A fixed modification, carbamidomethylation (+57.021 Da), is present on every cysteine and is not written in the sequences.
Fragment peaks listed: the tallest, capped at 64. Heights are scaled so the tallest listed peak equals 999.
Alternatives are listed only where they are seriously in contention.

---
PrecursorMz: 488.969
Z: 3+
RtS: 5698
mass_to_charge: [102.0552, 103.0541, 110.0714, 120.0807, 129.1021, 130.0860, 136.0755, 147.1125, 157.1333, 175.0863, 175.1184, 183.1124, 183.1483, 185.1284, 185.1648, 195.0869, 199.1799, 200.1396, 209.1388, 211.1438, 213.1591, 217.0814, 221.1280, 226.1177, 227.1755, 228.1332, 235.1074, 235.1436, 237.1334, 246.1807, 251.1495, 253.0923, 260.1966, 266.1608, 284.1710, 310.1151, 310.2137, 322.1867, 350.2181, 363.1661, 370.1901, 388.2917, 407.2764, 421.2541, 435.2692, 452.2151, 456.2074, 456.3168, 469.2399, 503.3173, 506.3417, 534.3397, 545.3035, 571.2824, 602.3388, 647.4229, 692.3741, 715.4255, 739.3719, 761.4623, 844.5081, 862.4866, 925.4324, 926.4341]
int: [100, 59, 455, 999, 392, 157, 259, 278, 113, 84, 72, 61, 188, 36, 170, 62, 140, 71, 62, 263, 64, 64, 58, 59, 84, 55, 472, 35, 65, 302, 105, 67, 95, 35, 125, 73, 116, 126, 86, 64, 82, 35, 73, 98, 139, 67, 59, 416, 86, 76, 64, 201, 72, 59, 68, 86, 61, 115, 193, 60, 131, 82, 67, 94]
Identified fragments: y1 at 147.1125, y2 at 246.1807, y4 at 456.3168, b2 at 185.1284, b4 at 435.2692, b5 at 534.3397, b6 at 647.4229, b7 at 761.4623, y1-H2O at 129.1021, y1-NH3 at 130.0860, b8-H2O at 844.5081, b10-NH3^2+ at 545.3035, a2 at 157.1333, a4 at 407.2764, a5 at 506.3417, internal-PIV at 310.2137, internal-ALH at 322.1867, internal-LHV at 350.2181, internal-NTF at 363.1661, internal-ALHV at 421.2541, H immonium at 110.0714, F immonium at 120.0807
Leading candidate: LALHVLNTFPIVK
Match confidence: secure, 98%
Modified residues: none
Molecular formula: C71H117N17O16
Calculated mass: 1463.8864 Da
Matched intensity: 52%
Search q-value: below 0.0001
From protein: MYOF (MEDL_10205, A0A8S3QE80)
Protein positions: 1657-1669
Species: Mytilus edulis

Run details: Source species: Mytilus edulis. Recorded for this sample: material: digestive gland mitochondria; extract: phosphoprotein enrichment; treatment: hypoxia-reoxygenation (10 min anoxia, 15 min reoxygenation). Proteins were proteolysed with trypsin. Spectra were acquired on Q Exactive.